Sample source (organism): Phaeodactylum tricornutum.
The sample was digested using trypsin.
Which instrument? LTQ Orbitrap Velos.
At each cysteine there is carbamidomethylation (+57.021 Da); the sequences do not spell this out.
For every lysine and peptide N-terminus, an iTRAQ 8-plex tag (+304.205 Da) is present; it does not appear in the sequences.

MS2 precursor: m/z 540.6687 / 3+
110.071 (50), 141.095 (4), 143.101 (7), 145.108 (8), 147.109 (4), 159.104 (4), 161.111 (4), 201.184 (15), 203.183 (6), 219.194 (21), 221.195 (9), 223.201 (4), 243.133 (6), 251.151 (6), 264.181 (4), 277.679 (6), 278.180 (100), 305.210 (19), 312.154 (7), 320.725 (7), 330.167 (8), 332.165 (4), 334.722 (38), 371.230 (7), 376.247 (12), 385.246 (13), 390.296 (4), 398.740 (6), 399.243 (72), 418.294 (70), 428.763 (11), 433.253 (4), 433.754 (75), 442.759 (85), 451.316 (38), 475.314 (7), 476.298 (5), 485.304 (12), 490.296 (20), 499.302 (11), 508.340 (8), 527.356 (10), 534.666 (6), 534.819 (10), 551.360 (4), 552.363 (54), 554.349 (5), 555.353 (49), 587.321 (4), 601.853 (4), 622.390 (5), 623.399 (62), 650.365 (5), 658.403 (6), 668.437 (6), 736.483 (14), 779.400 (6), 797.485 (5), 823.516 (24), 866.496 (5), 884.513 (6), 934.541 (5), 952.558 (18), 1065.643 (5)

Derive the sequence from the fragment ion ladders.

The precursor m/z of 540.6687 at charge 3+ translates to a neutral mass of 1618.984 Da.

Reading from the C-terminal end, the y series starts at water plus a proton (19.018):
y1 451.316: +432.298 = K(+304.21)
y2 552.363: +101.047 = T
y3 623.399: +71.036 = A
y4 736.483: +113.084 = L/I
y5 823.516: +87.033 = S
y6 952.558: +129.042 = E
y7 1065.643: +113.085 = L/I
Gap between the last y ion and the whole peptide (MH+): 554.35 = a gap (could be H + L/I, after taking off the terminal +304.21, in either order)

b series, reading in from the N-terminus, initial value a proton (1.007):
b1 418.294: +417.287 = L/I with the terminal +304.21
b2 555.353: +137.059 = H
b3 668.437: +113.084 = L/I
b4 797.485: +129.048 = E
b5 884.513: +87.028 = S

It matches IHLESLATK, which is 1618.987 Da by calculation. The mass differences alone cannot distinguish L from I.

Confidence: firm
Ion assignments:
* 451.316 = y1
* 552.363 = y2
* 623.399 = y3
* 736.483 = y4
* 823.516 = y5
* 952.558 = y6
* 1065.643 = y7
* 601.853 = y8(2+)
* 418.294 = b1
* 555.353 = b2
* 278.180 = b2(2+)
* 668.437 = b3
* 334.722 = b3(2+)
* 797.485 = b4
* 399.243 = b4(2+)
* 884.513 = b5
* 442.759 = b5(2+)
* 499.302 = b6(2+)
* 534.819 = b7(2+)
* 934.541 = y6-18
* 866.496 = b5-18
* 433.754 = b5-18(2+)
* 490.296 = b6-18(2+)
* 390.296 = a1
* 527.356 = a2
* 534.666 = precursor-18(3+)
* 243.133 = internal LE
* 251.151 = internal HL
* 312.154 = internal LES-18
* 330.167 = internal LES
* 110.071 = Imm-H
* 305.210 = cleaved tag